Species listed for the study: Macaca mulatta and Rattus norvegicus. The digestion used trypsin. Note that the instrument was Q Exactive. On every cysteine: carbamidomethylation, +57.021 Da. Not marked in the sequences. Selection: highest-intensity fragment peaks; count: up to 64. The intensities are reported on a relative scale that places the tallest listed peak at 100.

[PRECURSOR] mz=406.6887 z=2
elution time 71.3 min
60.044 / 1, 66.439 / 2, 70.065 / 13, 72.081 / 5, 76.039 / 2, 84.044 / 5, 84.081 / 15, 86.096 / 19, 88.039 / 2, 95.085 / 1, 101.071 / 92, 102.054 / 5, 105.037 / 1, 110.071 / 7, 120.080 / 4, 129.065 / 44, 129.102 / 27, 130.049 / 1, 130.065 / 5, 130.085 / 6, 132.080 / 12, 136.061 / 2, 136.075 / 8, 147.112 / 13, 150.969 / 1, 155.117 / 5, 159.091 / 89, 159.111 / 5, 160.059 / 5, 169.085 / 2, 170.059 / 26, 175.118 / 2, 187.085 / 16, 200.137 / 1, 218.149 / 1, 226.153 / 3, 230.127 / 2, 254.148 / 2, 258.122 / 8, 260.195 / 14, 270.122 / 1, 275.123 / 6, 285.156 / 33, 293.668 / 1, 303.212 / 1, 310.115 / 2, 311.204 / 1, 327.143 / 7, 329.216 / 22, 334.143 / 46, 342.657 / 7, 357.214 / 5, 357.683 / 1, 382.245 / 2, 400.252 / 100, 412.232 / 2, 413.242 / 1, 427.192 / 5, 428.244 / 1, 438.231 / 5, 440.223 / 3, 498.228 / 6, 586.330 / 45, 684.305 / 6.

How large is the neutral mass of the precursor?
M = (m/z − 1.00728) × 2 = 811.363 Da.

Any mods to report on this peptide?
Modified: yes (phosphorylation on S5).

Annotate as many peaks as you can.
* 400.252 = y_4-H3PO4
* 101.071 = a_2
* 159.091 = immonium W
* 334.143 = y_5-NH3++
* 586.330 = y_5-H3PO4
* 129.065 = b_2
* 129.102 = y_1-H2O
* 329.216 = y_3-H3PO4
* 86.096 = immonium L/I
* 84.081 = immonium K-NH3
* 260.195 = y_2
* 147.112 = y_1
* 258.122 = internal AW
* 342.657 = y_5++
* 498.228 = y_4
* 130.085 = y_1-NH3
* 684.305 = y_5
* 427.192 = y_3
* 230.127 = internal AW-CO
* 293.668 = y_5-H3PO4++

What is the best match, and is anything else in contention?
1. GAWAS(+79.97)LK | 85%
2. GAWAS(+79.97)IK | 10%

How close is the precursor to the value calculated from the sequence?
Against the calculated m/z of 406.6888, the error is -0.1 ppm.

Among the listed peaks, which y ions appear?
y1, y2, y3, y4 and y5.

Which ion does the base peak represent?
The peak at m/z 400.252 is assigned to y_4-H3PO4, which represents the last 4 residues (ASLK), charge 1+ after loss of phosphoric acid.

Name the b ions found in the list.
b2.